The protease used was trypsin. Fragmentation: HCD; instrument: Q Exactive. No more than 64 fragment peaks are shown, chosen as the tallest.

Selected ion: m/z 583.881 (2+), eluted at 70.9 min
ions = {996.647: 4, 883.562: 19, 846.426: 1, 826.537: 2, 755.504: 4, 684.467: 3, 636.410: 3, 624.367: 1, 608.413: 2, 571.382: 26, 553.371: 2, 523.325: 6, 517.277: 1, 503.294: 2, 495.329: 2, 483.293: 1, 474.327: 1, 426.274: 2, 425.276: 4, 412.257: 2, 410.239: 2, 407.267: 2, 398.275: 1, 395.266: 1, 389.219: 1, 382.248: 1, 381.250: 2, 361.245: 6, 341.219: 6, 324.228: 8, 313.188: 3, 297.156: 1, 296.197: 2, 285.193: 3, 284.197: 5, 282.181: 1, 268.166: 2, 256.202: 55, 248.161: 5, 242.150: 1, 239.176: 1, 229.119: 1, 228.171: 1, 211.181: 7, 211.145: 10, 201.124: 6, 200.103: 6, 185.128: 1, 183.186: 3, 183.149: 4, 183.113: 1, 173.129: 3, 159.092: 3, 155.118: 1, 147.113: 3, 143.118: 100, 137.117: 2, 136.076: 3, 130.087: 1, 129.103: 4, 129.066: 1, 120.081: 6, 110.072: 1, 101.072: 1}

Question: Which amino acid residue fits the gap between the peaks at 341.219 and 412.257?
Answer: Delta = 71.038; match: alanine (A) (residue mass 71.037).

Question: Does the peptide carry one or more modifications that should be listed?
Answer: Yes; carbamidomethylation on the N-terminus.

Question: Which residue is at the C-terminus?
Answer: It is lysine (K).

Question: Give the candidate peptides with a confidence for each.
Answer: [Carbamidomethyl]-LLGAALPLLTK, 0.90

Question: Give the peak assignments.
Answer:
143.118  a1
256.202  a2
571.382  y5
883.562  y9
211.145  int(LP)
324.228  int(LPL)
361.245  y3
341.219  b3
200.103  int(GAA)
284.197  b2
248.161  y2
996.647  y10
129.103  y1-18
755.504  y7
183.149  int(LP-28)
425.276  int(PLLT)
313.188  int(LGAA)
147.113  y1
684.467  y6
553.371  y5-18
412.257  b4
826.537  y8
395.266  int(ALPL)
101.072  int(GA-28)
130.087  y1-17
185.128  int(AL)
242.150  int(LGA)
129.066  int(GA)
483.293  b5
282.181  int(ALP)
474.327  y4

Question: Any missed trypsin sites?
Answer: Zero.

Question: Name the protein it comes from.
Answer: Myb-binding protein 1A (MYBBP1A, Q9BQG0), residues 308 to 318.

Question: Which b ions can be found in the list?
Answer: b2, b3, b4 and b5.

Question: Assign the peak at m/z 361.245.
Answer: At m/z 361.245: y3, corresponding to the last 3 residues (LTK), charge 1+.